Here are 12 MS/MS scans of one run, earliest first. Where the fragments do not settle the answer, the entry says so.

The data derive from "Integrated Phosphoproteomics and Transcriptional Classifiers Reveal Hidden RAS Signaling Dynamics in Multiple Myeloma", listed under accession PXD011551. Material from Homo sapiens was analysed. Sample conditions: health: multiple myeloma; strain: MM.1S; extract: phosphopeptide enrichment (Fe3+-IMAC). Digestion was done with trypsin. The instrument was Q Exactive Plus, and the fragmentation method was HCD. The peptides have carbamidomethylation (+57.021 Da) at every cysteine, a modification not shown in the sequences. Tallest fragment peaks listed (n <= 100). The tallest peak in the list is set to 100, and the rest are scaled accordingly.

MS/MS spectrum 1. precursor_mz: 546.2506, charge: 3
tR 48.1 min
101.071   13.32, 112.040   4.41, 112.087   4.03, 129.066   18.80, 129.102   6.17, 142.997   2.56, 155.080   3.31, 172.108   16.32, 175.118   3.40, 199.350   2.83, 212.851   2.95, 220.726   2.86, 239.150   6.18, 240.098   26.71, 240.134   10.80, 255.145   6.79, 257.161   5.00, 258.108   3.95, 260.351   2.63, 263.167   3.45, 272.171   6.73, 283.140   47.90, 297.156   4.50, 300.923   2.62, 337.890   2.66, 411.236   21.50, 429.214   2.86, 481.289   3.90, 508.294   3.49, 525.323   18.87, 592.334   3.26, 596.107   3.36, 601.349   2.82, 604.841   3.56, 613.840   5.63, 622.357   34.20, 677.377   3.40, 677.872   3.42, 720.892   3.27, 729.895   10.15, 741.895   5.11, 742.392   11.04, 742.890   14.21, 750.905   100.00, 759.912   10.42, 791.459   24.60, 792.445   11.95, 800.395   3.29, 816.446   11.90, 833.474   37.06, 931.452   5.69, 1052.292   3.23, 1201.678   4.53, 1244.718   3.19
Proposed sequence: S[+79.9663]QPGQKPAAS[+79.9663]PRPR - fairly high, 90%
Elemental formula: C62H107N23O25P2; Precursor error: +1.0 ppm; Measured neutral mass: 1635.730 Da
Assignments: 283.140 = int. QPG, 833.474 = y8-H3PO4, 622.357 = y12-H3PO4++, 411.236 = int. PGQK, 525.323 = y4, 101.071 = immonium Q, 240.134 = int. PAA, 255.145 = y2-NH3, 272.171 = y2, 931.452 = y8, 112.087 = immonium R-NH3, 481.289 = y9-H3PO4++, 508.294 = y4-NH3, 263.167 = y4++, 175.118 = y1

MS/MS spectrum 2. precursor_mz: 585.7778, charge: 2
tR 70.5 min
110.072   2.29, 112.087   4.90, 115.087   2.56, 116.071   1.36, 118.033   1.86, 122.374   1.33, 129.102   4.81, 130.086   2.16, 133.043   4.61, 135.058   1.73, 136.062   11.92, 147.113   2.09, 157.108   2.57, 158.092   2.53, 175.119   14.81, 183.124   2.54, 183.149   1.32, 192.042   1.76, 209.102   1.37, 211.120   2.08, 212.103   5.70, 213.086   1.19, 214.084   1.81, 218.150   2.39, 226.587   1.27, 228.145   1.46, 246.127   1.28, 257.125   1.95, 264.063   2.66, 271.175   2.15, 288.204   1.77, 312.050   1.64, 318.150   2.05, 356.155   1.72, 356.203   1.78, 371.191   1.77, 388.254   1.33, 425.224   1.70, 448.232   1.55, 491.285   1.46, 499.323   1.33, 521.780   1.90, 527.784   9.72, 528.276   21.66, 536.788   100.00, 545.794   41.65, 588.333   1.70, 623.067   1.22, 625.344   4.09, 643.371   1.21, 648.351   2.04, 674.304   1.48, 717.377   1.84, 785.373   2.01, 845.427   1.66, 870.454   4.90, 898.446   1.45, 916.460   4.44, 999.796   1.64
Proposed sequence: RAQS[+79.9663]SLCLR - fairly high, 95%
Elemental formula: C43H80N17O17PS; Precursor error: +2.9 ppm; Measured neutral mass: 1169.541 Da
Assignments: 536.788 = prec-H3PO4++, 175.119 = y1, 112.087 = immonium R-NH3, 133.043 = immonium C(cam), 916.460 = y8-H3PO4, 625.344 = b6-H3PO4, 157.108 = y1-H2O, 158.092 = y1-NH3, 271.175 = y2-NH3, 211.120 = b2-NH3, 648.351 = y5, 785.373 = b7-H3PO4, 717.377 = y6-H3PO4, 356.203 = b3, 288.204 = y2, 425.224 = b4-H3PO4, 845.427 = y7-H3PO4, 448.232 = y3, 228.145 = b2, 898.446 = b8-H3PO4

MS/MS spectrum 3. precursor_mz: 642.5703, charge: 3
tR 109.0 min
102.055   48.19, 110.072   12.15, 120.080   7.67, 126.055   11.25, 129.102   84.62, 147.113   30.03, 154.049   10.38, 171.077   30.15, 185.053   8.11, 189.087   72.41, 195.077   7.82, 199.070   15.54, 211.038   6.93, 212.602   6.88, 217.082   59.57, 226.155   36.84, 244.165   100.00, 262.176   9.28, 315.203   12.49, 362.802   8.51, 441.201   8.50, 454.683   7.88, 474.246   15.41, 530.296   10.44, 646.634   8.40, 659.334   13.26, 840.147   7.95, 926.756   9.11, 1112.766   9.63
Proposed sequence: SEEIS[+79.9663]ESES[+79.9663]EETNAPK - very low, 30%; SEEISES[+79.9663]ES[+79.9663]EETNAPK - very low, 25%; SEEIS[+79.9663]ES[+79.9663]ESEETNAPK - very low, 20%; S[+79.9663]EEISESES[+79.9663]EETNAPK - very low, 5%
These differ only in where the modification sits.
Measured neutral mass: 1924.689 Da
Assignments, taking the likeliest candidate: 244.165 = y2, 129.102 = y1-H2O, 189.087 = a2, 217.082 = b2, 102.055 = immonium E, 226.155 = y2-H2O, 147.113 = y1, 199.070 = b2-H2O, 659.334 = y6, 315.203 = y3, 530.296 = y5, 441.201 = b4-H2O

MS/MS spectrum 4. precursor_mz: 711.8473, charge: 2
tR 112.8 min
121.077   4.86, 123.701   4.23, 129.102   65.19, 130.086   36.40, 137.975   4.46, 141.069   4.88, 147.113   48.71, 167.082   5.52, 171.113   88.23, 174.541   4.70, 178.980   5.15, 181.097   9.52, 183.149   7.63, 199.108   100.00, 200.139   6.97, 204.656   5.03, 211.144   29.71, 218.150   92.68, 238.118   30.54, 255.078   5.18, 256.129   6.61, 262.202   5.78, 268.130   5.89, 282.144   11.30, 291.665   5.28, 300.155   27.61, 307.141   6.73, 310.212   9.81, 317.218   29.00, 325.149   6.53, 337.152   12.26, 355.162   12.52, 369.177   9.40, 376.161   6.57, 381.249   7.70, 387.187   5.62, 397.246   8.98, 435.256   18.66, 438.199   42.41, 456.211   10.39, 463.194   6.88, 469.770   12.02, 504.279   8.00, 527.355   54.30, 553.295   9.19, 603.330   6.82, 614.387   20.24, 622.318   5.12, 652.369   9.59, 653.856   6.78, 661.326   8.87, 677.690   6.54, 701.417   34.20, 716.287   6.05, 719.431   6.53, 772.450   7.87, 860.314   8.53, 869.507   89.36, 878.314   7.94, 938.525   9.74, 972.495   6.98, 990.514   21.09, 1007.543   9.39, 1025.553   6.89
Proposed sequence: TPTSS[+79.9663]PASSPLVAK - high, 99%
Elemental formula: C58H100N15O24P; Precursor error: -0.2 ppm; Measured neutral mass: 1421.680 Da
Assignments: 199.108 = b2, 218.150 = y2, 869.507 = y9, 171.113 = a2, 129.102 = y1-H2O, 527.355 = y5, 147.113 = y1, 130.086 = y1-NH3, 701.417 = y7, 238.118 = int. PAS-H2O, 211.144 = int. PL, 317.218 = y3, 300.155 = b3, 614.387 = y6, 435.256 = y9++, 469.770 = y10-H3PO4++, 282.144 = b3-H2O, 456.211 = b5-H3PO4, 310.212 = int. PLV, 938.525 = y10-H3PO4, 181.097 = b2-H2O, 369.177 = b4-H2O, 553.295 = int. PASSPL, 397.246 = int. SPLV, 661.326 = y13++, 772.450 = y8, 381.249 = int. PLVA, 183.149 = int. PL-CO, 200.139 = y2-H2O, 1025.553 = y11-H3PO4, 256.129 = int. PAS, 387.187 = b4

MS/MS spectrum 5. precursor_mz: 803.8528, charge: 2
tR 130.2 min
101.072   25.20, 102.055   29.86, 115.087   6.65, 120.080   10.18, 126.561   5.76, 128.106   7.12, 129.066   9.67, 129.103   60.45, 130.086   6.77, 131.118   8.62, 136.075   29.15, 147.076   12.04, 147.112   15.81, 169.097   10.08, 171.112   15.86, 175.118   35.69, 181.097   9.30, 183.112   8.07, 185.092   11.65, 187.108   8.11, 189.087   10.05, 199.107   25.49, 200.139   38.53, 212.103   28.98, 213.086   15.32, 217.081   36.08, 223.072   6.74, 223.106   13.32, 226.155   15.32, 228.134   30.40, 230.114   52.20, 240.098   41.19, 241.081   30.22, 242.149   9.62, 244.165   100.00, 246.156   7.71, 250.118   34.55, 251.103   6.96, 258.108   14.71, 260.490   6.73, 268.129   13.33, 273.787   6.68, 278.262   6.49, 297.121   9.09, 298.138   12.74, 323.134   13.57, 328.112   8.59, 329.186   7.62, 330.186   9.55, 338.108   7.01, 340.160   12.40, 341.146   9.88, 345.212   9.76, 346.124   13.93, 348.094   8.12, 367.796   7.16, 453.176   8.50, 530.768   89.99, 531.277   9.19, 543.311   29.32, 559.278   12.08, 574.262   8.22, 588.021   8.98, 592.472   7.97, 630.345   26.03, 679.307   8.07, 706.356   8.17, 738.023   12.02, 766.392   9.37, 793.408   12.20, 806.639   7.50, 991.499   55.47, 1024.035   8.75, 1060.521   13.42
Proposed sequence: YSPTS[+79.9663]PTYSPTTPK - high, 98%
Elemental formula: C69H104N15O27P; Precursor error: -3.3 ppm; Measured neutral mass: 1605.691 Da
Assignments: 244.165 = y2, 530.768 = y10-H3PO4++, 129.103 = y1-H2O, 991.499 = y9, 543.311 = y5, 136.075 = immonium Y, 630.345 = y6, 147.112 = y1, 226.155 = y2-H2O, 1060.521 = y10-H3PO4, 223.106 = a2, 793.408 = y7, 345.212 = y3, 251.103 = b2, 130.086 = y1-NH3

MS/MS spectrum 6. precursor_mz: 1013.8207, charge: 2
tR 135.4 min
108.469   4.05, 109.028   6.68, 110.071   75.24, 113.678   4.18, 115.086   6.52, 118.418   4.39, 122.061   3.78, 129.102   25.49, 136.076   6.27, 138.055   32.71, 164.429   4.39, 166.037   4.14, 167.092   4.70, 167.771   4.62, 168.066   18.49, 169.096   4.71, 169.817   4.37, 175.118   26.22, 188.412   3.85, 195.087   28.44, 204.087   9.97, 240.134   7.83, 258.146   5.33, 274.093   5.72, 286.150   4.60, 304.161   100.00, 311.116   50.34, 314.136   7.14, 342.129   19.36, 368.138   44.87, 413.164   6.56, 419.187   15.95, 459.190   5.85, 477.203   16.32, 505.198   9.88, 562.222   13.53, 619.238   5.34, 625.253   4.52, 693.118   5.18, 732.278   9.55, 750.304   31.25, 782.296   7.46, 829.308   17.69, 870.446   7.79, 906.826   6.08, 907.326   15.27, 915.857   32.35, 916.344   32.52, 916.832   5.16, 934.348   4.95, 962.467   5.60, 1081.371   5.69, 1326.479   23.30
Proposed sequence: [+42.0106]-MHGHGGYDS[+79.9663]DFS[+79.9663]DDER - high, 98%
Elemental formula: C76H105N23O37P2S; Precursor error: +1.5 ppm; Measured neutral mass: 2025.627 Da
Assignments: 304.161 = y2, 110.071 = immonium H, 311.116 = b2, 368.138 = b3, 750.304 = y6-H3PO4, 195.087 = int. HG, 175.118 = y1, 477.203 = a4, 419.187 = y3, 562.222 = b5, 505.198 = b4, 782.296 = b7, 136.076 = immonium Y, 1081.371 = b10-H3PO4, 619.238 = b6, 167.092 = int. HG-CO, 286.150 = y2-H2O

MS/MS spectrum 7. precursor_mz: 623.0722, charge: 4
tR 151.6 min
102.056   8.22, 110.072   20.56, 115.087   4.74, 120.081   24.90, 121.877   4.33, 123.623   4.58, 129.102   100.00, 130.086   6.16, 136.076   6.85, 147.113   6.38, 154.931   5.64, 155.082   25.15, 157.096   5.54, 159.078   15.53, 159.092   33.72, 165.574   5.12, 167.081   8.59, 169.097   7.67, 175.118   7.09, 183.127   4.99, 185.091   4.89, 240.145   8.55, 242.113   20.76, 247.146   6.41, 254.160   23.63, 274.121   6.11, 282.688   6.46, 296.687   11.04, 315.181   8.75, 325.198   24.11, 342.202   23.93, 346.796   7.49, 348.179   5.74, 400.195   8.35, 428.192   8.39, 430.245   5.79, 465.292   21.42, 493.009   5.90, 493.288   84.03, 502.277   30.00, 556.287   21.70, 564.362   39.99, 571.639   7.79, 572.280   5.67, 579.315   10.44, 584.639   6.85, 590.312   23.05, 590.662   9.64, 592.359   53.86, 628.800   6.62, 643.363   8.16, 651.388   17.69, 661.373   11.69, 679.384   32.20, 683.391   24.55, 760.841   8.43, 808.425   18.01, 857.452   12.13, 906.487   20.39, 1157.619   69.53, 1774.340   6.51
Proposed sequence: RPAPAVSPGSWKPGPPGS[+79.9663]PRPWK - high, 99%
Elemental formula: C112H170N33O30P; Precursor error: +2.7 ppm; Measured neutral mass: 2488.260 Da
Assignments: 129.102 = y1-H2O, 493.288 = b5, 1157.619 = y11-H3PO4, 592.359 = b6, 564.362 = a6, 159.092 = immonium W, 679.384 = b7, 502.277 = y9-H3PO4++, 155.082 = int. PG, 683.391 = y5, 325.198 = b3, 342.202 = y5++, 254.160 = b2, 556.287 = int. PGSWK, 465.292 = a5, 242.113 = int. SPG, 906.487 = y8-H3PO4, 808.425 = y15-H3PO4++, 661.373 = b7-H2O, 579.315 = y11-H3PO4++, 315.181 = y2-H2O, 167.081 = int. SP-H2O, 428.192 = int. PGSW, 643.363 = y12-H3PO4++, 169.097 = int. PA, 247.146 = b5++, 147.113 = y1, 130.086 = y1-NH3, 430.245 = y3, 157.096 = int. SP-CO, 185.091 = int. SP

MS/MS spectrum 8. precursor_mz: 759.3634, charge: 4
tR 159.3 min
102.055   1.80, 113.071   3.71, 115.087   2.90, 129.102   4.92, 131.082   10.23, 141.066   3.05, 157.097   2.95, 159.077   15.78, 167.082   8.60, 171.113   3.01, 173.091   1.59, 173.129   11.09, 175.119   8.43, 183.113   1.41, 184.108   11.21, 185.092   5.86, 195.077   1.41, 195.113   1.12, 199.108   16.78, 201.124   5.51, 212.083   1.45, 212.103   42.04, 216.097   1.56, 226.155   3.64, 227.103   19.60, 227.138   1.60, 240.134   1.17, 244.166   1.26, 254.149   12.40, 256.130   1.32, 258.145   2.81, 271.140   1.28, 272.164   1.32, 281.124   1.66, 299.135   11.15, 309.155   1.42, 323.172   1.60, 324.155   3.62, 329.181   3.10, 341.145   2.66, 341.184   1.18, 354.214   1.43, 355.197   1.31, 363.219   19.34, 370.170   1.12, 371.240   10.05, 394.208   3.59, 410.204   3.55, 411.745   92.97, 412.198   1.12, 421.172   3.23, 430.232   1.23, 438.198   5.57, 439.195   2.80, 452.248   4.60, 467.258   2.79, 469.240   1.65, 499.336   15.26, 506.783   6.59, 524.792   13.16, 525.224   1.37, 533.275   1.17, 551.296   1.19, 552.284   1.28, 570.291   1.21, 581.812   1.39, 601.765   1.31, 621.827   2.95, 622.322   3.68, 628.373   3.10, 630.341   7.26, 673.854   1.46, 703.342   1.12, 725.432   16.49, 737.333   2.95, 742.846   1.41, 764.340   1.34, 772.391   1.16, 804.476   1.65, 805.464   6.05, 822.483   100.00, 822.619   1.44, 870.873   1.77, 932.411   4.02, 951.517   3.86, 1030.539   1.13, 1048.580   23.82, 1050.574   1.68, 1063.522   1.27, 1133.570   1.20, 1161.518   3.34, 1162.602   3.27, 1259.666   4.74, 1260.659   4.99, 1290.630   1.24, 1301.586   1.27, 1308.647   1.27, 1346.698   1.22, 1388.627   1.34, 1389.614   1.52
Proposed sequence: ASLGTGTAS[+79.9663]PRTS[+79.9663]LEVSPNPEPPEKPVR - very low, 35%; ASLGTGT[+79.9663]AS[+79.9663]PRTSLEVSPNPEPPEKPVR - very low, 20%; ASLGTGTAS[+79.9663]PRT[+79.9663]SLEVSPNPEPPEKPVR - very low, 15%; ASLGTGT[+79.9663]ASPRTS[+79.9663]LEVSPNPEPPEKPVR - very low, 5%
These differ only in where the modification sits.
Measured neutral mass: 3033.424 Da
Assignments, taking the likeliest candidate: 822.483 = y7, 411.745 = y7++, 212.103 = int. PN, 1048.580 = y9, 227.103 = int. PE, 363.219 = y6++, 199.108 = int. PE-CO, 725.432 = y6, 159.077 = b2, 499.336 = y4, 524.792 = y9++, 254.149 = b3-H2O, 184.108 = int. PN-CO, 299.135 = int. SPN, 173.129 = int. SL-CO, 131.082 = a2, 371.240 = y3, 167.082 = int. SP-H2O, 175.119 = y1, 630.341 = y11++, 805.464 = y7-NH3, 185.092 = int. SP, 438.198 = int. PNPE, 201.124 = int. SL, 1260.659 = y11 M+1, 1259.666 = y11, 452.248 = int. PPEK, 951.517 = y8, 226.155 = int. KP, 324.155 = int. PEP, 329.181 = b4, 628.373 = y5, 141.066 = b2-H2O, 171.113 = int. LG, 157.097 = int. SP-CO, 621.827 = y11-NH3++, 258.145 = int. EK, 467.258 = y8-H2O++, 341.145 = int. NPE, 102.055 = immonium E, 281.124 = int. SPN-H2O, 469.240 = b6-H2O, 804.476 = y7-H2O, 173.091 = int. TA, 216.097 = int. GTG, 673.854 = y12++, 354.214 = y3-NH3, 309.155 = int. PNP, 183.113 = int. SL-H2O, 581.812 = y10++, 272.164 = b3, 355.197 = int. PEK, 244.166 = a3, 430.232 = b5, 1346.698 = y12, 570.291 = b7-H2O, 240.134 = int. EK-H2O, 195.113 = int. PP

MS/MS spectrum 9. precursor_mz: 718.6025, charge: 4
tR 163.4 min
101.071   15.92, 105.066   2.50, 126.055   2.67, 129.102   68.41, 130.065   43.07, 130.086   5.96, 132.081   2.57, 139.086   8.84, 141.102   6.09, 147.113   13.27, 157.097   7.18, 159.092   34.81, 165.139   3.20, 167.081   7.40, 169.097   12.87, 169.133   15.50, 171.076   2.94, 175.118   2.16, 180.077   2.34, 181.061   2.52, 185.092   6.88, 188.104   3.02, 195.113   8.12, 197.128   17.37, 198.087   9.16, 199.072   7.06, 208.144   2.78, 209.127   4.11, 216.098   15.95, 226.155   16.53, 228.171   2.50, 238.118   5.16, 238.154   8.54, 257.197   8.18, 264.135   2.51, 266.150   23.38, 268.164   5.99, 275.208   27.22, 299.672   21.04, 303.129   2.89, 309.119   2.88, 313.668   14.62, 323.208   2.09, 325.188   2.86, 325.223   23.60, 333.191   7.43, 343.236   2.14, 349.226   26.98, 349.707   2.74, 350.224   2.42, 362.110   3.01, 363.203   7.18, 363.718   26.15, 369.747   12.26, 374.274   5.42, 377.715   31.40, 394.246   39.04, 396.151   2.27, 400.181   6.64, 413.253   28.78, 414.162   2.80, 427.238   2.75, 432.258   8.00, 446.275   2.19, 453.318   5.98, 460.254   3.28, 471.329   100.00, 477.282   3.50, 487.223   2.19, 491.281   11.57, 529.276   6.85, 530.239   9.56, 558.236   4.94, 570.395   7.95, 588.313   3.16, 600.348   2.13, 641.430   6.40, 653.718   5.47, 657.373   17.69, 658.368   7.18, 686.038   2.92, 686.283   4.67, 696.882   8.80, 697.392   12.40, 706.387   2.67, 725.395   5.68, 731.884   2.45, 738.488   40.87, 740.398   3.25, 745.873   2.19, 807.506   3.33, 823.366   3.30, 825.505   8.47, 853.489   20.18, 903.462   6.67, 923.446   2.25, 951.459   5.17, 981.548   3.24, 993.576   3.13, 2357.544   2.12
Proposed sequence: KPPAPPS[+79.9663]PVQSQSPS[+79.9663]TNWSPAVPVKK - low, 55%; KPPAPPS[+79.9663]PVQSQSPST[+79.9663]NWSPAVPVKK - very low, 30%; KPPAPPS[+79.9663]PVQSQSPSTNWS[+79.9663]PAVPVKK - very low, 10%
These differ only in where the modification sits.
Measured neutral mass: 2870.381 Da
Assignments, taking the likeliest candidate: 471.329 = y4, 129.102 = y1-H2O, 738.488 = y7, 394.246 = b4, 159.092 = immonium W, 377.715 = b8-H3PO4++, 275.208 = y2, 325.223 = int. PVK, 266.150 = int. PPA, 853.489 = b9-H3PO4, 657.373 = b7-H3PO4, 197.128 = int. PV, 226.155 = b2, 216.098 = int. QS, 101.071 = immonium Q, 169.133 = int. PV-CO, 147.113 = y1, 169.097 = int. PA, 369.747 = y7++, 491.281 = b10-H3PO4++, 198.087 = int. QS-H2O, 696.882 = y13-H3PO4++, 257.197 = y2-H2O, 195.113 = int. PP, 570.395 = y5, 167.081 = int. SP-H2O, 363.203 = int. PPAP, 157.097 = int. SP-CO, 185.092 = int. SP, 400.181 = int. SQSP, 641.430 = y6, 141.102 = int. PA-CO, 268.164 = int. PAV, 453.318 = y4-H2O, 130.086 = y1-NH3, 374.274 = y3, 951.459 = b9, 558.236 = int. PPS[+79.9663]PV, 209.127 = b2-NH3, 807.506 = y8-H2O, 823.366 = b15++, 460.254 = int. PPAPP, 740.398 = y14-H3PO4++, 981.548 = b10-H3PO4, 993.576 = y9-H2O, 188.104 = int. QS-CO, 362.110 = int. PPS[+79.9663], 303.129 = int. SQS, 325.188 = int. PVQ, 208.144 = b2-H2O, 105.066 = b2-NH3++, 228.171 = int. VK, 745.873 = y13++, 323.208 = b3

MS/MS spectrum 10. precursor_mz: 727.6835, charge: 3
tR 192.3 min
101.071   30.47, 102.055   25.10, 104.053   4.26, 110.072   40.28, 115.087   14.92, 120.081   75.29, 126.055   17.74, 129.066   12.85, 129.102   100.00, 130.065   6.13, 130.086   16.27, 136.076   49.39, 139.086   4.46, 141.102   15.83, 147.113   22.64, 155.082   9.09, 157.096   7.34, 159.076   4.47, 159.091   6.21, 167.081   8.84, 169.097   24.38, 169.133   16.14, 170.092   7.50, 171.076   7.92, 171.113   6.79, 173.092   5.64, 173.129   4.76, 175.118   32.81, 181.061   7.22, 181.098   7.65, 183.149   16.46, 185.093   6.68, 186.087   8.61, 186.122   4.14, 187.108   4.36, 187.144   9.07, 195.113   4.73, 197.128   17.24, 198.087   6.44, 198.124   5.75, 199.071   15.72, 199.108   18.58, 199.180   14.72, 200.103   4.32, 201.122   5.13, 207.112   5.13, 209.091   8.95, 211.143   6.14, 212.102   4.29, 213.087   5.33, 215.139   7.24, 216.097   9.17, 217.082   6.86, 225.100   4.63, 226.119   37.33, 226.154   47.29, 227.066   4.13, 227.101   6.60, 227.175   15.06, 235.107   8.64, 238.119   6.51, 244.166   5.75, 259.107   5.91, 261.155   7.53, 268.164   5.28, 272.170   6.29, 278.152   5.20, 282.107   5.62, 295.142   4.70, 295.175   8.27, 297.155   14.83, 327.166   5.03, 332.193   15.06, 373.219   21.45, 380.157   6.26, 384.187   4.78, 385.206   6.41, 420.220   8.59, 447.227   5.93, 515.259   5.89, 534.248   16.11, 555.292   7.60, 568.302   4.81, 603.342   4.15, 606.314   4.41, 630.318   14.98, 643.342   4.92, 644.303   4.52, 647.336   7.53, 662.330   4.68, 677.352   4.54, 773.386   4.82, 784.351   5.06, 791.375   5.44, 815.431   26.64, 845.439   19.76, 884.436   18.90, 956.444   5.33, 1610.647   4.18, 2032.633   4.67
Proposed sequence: QSTLYSFFPKS[+79.9663]PALSDANK - fairly high, 90%; QST[+79.9663]LYSFFPKSPALSDANK - very low, 5%
These differ only in where the modification sits.
Elemental formula: C96H146N23O33P; Precursor error: +4.4 ppm; Measured neutral mass: 2180.029 Da
Assignments, taking the likeliest candidate: 129.102 = y1-H2O, 120.081 = immonium F, 136.076 = immonium Y, 101.071 = a1, 815.431 = y8, 147.113 = y1, 884.436 = y9-H3PO4, 130.086 = y1-NH3, 534.248 = y5, 199.071 = b2-NH3, 332.193 = y3, 216.097 = b2, 261.155 = y2, 647.336 = y6, 198.087 = b2-H2O, 956.444 = b8-H2O

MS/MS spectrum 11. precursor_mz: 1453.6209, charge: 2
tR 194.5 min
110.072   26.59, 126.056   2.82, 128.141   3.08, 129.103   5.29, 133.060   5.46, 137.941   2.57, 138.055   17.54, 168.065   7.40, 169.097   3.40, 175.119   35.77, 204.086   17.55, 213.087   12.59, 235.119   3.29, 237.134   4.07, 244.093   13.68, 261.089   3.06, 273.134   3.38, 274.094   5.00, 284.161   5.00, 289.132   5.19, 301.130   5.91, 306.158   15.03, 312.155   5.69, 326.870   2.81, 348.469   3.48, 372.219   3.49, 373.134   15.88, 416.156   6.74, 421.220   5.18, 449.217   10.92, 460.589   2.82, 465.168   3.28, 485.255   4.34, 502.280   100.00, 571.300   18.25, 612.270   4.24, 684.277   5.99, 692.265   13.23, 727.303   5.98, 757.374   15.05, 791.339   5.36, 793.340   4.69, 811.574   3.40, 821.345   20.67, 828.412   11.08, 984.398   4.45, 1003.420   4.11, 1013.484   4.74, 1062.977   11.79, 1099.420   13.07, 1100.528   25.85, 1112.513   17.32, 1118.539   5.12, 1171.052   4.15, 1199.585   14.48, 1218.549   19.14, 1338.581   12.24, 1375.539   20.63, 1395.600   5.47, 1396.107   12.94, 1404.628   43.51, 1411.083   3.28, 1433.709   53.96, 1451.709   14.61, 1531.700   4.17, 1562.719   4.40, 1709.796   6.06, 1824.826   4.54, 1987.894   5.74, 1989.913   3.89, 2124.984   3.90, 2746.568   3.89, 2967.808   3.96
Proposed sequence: DQEPDVHYDFEPHVSANAWS[+79.9663]PVMR - high, 99%
Elemental formula: C125H177N34O43PS; Precursor error: +3.6 ppm; Measured neutral mass: 2905.227 Da
Assignments: 502.280 = y4, 1433.709 = y13-H3PO4, 1404.628 = prec-H3PO4++, 175.119 = y1, 110.072 = immonium H, 1100.528 = y10-H3PO4, 821.345 = b7, 1375.539 = b11, 1218.549 = y21-H3PO4++, 571.300 = y5-H3PO4, 1112.513 = y19-H3PO4++, 373.134 = b3, 757.374 = y6-H3PO4, 306.158 = y2, 1199.585 = y11-H3PO4, 244.093 = b2, 1099.420 = b9, 1396.107 = y23++, 213.087 = int. PD, 1062.977 = y18-H3PO4++, 828.412 = y7-H3PO4, 449.217 = int. PDVH, 416.156 = int. HYD, 1709.796 = y15-H3PO4, 684.277 = b6, 727.303 = int. PDVHYD, 301.130 = int. HY, 1987.894 = y17-H3PO4, 312.155 = int. PDV, 289.132 = y2-NH3, 421.220 = int. PHVS, 1013.484 = y9-H3PO4, 793.340 = a7, 1824.826 = y16-H3PO4, 984.398 = b8, 485.255 = y4-NH3, 1531.700 = y13, 237.134 = int. VH, 2124.984 = y18-H3PO4, 273.134 = int. HY-CO, 235.119 = int. PH

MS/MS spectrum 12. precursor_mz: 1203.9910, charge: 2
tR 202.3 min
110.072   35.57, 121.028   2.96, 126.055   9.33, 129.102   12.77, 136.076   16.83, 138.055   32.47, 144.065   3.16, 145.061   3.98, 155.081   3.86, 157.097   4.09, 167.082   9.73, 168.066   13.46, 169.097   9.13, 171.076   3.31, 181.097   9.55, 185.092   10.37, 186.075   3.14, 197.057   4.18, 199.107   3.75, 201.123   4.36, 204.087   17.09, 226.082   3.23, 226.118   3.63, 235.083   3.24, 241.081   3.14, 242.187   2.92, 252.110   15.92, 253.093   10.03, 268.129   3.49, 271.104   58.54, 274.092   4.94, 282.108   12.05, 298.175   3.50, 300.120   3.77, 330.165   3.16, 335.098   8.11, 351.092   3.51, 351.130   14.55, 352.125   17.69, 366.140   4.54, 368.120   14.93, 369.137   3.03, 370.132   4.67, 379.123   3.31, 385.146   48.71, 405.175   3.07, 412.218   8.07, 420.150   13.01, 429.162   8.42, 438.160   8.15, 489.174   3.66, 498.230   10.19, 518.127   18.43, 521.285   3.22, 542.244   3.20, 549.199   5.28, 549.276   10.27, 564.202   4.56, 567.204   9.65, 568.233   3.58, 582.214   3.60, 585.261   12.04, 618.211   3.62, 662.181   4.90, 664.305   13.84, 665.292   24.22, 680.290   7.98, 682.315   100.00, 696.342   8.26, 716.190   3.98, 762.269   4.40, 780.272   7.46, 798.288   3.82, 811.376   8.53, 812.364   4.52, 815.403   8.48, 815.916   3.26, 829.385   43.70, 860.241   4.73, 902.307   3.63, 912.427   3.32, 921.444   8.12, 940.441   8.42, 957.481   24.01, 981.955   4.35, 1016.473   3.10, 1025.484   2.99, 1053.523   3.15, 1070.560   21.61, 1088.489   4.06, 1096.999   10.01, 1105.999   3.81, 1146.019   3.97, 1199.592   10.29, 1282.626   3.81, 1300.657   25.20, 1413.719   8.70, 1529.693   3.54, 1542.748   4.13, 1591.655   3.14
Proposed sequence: SGSS[+79.9663]S[+79.9663]PDSEITELKFPSINHD - low, 50%; SGS[+79.9663]S[+79.9663]SPDSEITELKFPSINHD - very low, 20%; SGS[+79.9663]SS[+79.9663]PDSEITELKFPSINHD - very low, 15%; S[+79.9663]GSSS[+79.9663]PDSEITELKFPSINHD - very low, 5%
These differ only in where the modification sits.
Measured neutral mass: 2405.967 Da
Assignments, taking the likeliest candidate: 682.315 = y6, 271.104 = y2, 385.146 = y3, 829.385 = y7, 110.072 = immonium H, 1300.657 = y11, 665.292 = y6-NH3, 957.481 = y8, 1070.560 = y9, 252.110 = int. NH, 368.120 = y3-NH3, 664.305 = y6-H2O, 282.108 = int. PDS-H2O, 585.261 = y5, 185.092 = int. PS, 1199.592 = y10, 549.276 = int. PSINH, 498.230 = y4, 253.093 = y2-H2O, 167.082 = int. PS-H2O, 1413.719 = y12, 811.376 = y7-H2O, 815.403 = y14++, 429.162 = int. PDSE, 940.441 = y8-NH3, 921.444 = y16++, 412.218 = int. PSIN, 812.364 = y7-NH3, 201.123 = int. SI, 157.097 = int. PS-CO, 1088.489 = b20-H3PO4++, 145.061 = b2, 1282.626 = y11-H2O, 300.120 = int. PDS, 568.233 = y5-NH3, 298.175 = int. PSI, 912.427 = y16-H2O++, 542.244 = int. PDSEI, 330.165 = int. SEI, 1053.523 = y9-NH3, 242.187 = int. LK